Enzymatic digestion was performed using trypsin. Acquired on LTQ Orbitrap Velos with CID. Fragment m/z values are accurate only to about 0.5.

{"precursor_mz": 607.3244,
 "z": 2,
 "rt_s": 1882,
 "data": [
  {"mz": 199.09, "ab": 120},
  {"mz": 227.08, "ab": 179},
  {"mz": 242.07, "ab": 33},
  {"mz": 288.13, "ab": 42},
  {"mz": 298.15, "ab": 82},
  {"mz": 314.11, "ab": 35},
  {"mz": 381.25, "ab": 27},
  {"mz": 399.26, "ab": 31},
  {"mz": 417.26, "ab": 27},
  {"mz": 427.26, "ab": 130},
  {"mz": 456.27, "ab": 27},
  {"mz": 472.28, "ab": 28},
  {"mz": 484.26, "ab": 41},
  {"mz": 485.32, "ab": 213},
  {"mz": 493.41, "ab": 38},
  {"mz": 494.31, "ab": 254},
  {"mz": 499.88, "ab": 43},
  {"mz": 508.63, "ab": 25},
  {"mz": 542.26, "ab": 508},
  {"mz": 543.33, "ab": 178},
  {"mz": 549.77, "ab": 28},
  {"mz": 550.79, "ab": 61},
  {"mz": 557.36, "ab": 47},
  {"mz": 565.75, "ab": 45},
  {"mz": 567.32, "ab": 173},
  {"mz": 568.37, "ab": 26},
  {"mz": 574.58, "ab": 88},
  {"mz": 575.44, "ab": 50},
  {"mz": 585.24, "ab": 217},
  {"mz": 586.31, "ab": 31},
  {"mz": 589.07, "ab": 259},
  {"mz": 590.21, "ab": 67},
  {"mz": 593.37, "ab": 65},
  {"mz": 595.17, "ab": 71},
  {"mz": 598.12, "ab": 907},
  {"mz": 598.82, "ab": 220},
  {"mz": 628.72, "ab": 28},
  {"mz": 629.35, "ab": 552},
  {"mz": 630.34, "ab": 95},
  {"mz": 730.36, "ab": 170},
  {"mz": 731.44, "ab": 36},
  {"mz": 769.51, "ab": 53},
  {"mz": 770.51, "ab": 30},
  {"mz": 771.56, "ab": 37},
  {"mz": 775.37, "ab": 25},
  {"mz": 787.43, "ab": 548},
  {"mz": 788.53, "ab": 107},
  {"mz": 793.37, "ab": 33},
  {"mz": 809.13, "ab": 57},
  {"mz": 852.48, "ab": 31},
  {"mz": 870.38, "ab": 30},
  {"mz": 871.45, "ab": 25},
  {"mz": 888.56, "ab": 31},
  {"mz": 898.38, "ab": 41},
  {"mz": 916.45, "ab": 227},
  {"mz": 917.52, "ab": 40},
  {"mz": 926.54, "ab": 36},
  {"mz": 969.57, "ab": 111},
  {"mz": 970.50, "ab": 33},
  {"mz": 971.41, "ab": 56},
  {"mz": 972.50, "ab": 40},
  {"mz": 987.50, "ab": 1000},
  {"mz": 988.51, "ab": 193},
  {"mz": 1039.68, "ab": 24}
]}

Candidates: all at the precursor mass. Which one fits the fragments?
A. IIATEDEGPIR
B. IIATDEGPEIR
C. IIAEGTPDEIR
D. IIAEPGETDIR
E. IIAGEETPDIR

C (IIAEGTPDEIR). Matches among the b and y ions: 10 for A, 11 for B, 16 for C, 11 for D and 12 for E.

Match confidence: 99%
Identified fragments:
  288.13 y2
  417.26 y3
  629.35 y5
  730.36 y6
  787.43 y7
  916.45 y8
  987.50 y9
  494.31 y9++
  550.79 y10++
  227.08 b2
  298.15 b3
  427.26 b4
  484.26 b5
  585.24 b6
  926.54 b9
  1039.68 b10
  969.57 y9-H2O
  485.32 y9-H2O++
  567.32 b6-H2O
  199.09 a2
  456.27 a5
  557.36 a6
  598.12 p-H2O++
  568.37 b6-H2O isotope
  586.31 b6 isotope
  630.34 y5 isotope
  731.44 y6 isotope
  788.53 y7 isotope
  917.52 y8 isotope
  988.51 y9 isotope